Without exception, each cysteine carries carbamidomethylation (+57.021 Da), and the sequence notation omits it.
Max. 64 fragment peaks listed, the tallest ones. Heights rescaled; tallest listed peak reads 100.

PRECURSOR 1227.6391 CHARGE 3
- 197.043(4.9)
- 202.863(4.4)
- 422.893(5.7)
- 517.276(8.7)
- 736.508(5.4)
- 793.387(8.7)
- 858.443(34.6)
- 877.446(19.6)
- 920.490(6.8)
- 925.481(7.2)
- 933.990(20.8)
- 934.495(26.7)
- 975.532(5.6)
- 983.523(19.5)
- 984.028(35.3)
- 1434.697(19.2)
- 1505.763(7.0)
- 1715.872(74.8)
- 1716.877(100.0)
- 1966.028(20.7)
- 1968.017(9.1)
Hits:
- GRPVASPSLAVSSTGEWALVPLAGGNSQVVEFSPTGR | 0.60
- another sequence or form | 0.40
Neutral mass: 3679.895 Da
Assigned peaks:
517.28 y5
793.39 y7
858.44 y17²⁺
877.45 b18²⁺
925.48 b19-NH3²⁺
933.99 b19²⁺
934.50 b19²⁺+i
983.52 b20²⁺
984.03 b20²⁺+i
1434.70 y14
1715.87 y17
1716.88 b35-NH3²⁺
1966.03 b20

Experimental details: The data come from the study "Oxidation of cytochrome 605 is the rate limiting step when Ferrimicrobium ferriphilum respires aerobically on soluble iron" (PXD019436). The sample originates from Ferrimicrobium acidiphilum DSM 19497. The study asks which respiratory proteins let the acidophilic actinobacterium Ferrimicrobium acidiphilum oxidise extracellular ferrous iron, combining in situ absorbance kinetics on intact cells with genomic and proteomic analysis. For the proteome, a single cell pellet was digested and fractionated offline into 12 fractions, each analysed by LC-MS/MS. Conditions of this sample: strain: DSM 19497; material: cells. Protease used: trypsin. Instrument: Orbitrap Fusion (fragmentation by HCD).